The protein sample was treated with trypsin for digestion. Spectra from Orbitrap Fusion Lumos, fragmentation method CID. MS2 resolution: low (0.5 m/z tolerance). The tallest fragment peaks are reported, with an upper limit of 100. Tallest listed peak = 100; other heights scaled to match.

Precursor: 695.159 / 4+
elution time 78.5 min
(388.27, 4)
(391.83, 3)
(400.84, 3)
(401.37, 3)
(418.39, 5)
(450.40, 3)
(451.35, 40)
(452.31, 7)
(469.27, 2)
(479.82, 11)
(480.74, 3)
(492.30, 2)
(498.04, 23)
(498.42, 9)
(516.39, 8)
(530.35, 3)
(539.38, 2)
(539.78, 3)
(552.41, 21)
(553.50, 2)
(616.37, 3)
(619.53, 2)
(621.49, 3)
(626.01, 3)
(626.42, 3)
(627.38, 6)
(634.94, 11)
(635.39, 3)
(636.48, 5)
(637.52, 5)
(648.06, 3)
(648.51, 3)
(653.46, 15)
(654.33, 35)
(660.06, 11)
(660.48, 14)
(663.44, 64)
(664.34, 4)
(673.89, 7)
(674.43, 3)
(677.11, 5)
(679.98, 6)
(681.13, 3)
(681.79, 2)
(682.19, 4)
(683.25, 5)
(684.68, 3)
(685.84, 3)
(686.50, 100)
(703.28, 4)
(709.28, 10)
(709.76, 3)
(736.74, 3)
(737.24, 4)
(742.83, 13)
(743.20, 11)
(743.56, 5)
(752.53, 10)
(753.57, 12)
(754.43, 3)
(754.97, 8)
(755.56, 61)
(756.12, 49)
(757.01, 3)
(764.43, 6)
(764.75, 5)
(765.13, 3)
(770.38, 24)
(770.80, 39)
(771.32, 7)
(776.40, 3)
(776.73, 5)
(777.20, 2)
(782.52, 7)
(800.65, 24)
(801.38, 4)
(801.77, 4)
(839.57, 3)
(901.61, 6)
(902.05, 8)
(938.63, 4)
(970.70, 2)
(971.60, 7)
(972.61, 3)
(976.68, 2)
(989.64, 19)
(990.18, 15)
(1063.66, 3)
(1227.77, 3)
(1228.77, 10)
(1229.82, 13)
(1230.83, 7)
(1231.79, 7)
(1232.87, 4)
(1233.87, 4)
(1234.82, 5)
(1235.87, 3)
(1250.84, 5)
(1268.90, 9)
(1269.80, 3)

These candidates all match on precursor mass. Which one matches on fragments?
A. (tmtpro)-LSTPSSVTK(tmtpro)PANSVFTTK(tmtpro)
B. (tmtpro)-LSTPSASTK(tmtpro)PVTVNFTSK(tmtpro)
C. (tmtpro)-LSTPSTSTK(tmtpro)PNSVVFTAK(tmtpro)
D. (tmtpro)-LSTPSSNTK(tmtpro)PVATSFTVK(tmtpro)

A, sequence (tmtpro)-LSTPSSVTK(tmtpro)PANSVFTTK(tmtpro). Matched b and y ions per candidate: 16 for A, 7 for B, 6 for C and 7 for D.

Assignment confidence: 99%
Peak annotations: y1 +K(tmtpro) = 451.35, y2 +T = 552.41, y3 +T = 653.46, y4 +F = 800.65, y9 = 1268.90, y9^2 = 634.94, y13^3 = 663.44, b1 +(tmtpro)-L = 418.39, b7 = 976.68, b9^2 +TK(tmtpro) = 755.56, b14^2 = 989.64, y1+i = 452.31, y2+i = 553.50, y9+i = 1269.80